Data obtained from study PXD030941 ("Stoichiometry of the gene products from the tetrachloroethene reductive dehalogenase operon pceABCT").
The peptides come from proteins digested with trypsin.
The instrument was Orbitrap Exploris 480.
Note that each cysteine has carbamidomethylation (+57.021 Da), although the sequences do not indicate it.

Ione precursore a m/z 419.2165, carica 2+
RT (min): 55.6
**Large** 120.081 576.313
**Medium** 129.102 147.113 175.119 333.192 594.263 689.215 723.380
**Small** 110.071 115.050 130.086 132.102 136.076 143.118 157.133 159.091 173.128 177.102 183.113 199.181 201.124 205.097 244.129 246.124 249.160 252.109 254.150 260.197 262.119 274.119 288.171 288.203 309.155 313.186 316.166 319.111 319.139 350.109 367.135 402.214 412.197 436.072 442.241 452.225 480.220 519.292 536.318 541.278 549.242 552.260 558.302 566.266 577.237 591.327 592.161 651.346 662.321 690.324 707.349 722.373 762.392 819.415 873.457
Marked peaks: [(147.113, "y1"), (333.192, "y2"), (519.292, "y4"), (576.313, "y5"), (723.380, "y6"), (115.050, "b2"), (262.119, "b3"), (319.139, "b4"), (129.102, "y1-H2O"), (130.086, "y1-NH3"), (316.166, "y2-NH3"), (402.214, "y3-H2O"), (558.302, "y5-H2O"), (762.392, "y7-H2O"), (177.102, "int. GF-CO"), (205.097, "int. GF"), (244.129, "int. GVS"), (246.124, "int. SW-CO"), (274.119, "int. SW"), (120.081, "imm F"), (159.091, "imm W")]
First choice: GGFGVSWK
Probability correct: 95%
Mods: none; Elemental formula: C40H56N10O10; Calculated monoisotopic mass: 836.4181 Da; Explained intensity: 65%; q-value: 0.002; Measured neutral mass: 836.418 Da; Order not fixed by the main ion series: V5-S6